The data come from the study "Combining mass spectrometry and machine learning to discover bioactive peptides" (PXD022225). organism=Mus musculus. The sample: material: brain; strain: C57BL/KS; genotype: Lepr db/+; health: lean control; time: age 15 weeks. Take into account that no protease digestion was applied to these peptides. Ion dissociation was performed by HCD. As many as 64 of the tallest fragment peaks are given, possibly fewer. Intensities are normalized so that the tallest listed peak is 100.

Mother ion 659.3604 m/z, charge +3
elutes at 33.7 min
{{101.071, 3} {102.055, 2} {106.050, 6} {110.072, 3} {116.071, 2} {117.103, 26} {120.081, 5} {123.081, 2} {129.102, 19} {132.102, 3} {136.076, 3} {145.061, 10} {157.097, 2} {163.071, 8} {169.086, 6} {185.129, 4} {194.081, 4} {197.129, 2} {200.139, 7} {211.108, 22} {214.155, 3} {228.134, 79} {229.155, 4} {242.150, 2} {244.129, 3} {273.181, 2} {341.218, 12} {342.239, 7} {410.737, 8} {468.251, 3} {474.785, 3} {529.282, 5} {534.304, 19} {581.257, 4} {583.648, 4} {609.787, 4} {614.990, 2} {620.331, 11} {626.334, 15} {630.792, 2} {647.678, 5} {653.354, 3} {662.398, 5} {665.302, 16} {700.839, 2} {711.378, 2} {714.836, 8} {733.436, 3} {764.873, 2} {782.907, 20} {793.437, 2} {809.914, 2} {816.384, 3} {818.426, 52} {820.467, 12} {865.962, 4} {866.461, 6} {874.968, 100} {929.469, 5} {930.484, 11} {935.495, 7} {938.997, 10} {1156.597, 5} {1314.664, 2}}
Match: VQLAGTRESVDSAKPRVY
Certainty: very high
Mods: none
Calculated mass: 1975.0487 Da
Mass error: +5.4 ppm
Bonds covered: 9 of 17
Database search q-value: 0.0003
Source protein: Vasopressin-neurophysin 2-copeptin (Avp, P35455)
Organism: Mus musculus
Fragment annotation:
- y4, 534.304
- y5, 662.398
- y6, 733.436
- y7, 820.467
- y7++, 410.737
- y8, 935.495
- y8++, 468.251
- y14++, 782.907
- y15++, 818.426
- y16++, 874.968
- y16+++, 583.648
- y17++, 938.997
- y17+++, 626.334
- b2, 228.134
- b3, 341.218
- b11, 1156.597
- b13, 1314.664
- y15-NH3++, 809.914
- y16-H2O++, 865.962
- y16-NH3++, 866.461
- y17-NH3++, 930.484
- b2-NH3, 211.108
- a2, 200.139
- precursor-H2O+++, 653.354
- int(LA), 185.129
- int(QL-CO), 214.155
- int(QL), 242.150
- imm(Q), 101.071
- imm(E), 102.055
- imm(Y), 136.076